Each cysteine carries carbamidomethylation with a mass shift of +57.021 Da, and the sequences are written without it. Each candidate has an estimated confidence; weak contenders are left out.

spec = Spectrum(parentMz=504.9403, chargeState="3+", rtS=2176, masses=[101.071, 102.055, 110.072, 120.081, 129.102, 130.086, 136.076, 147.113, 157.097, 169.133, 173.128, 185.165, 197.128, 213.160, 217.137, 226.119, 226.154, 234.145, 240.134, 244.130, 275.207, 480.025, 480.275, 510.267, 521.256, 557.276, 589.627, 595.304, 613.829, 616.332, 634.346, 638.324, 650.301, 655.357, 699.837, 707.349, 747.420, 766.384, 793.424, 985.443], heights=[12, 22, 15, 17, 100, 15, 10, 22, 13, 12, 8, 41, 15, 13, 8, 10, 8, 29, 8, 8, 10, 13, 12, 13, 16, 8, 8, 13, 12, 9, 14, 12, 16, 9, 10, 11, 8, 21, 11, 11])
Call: (pyro)-QLERQQLETEKK (high)
Calculated mass: 1511.7944 Da
Cleavages seen: 6 of 11
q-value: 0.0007
Measured neutral mass: 1511.799 Da
Order not shown by the fragments: Q1-R4, E8-E10
Peak identities: imm(Q) at 101.071; imm(E) at 102.055; y_1-H2O at 129.102; y_1-NH3 at 130.086; y_1 at 147.113; a_2 at 197.128; y_2 at 275.207; b_4 at 510.267; y_5-H2O at 616.332; y_5 at 634.346; b_5 at 638.324; y_6 at 747.420; b_6 at 766.384

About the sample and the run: Source organism: Homo sapiens. The peptides result from digestion with trypsin. The experiment used HCD for fragmentation.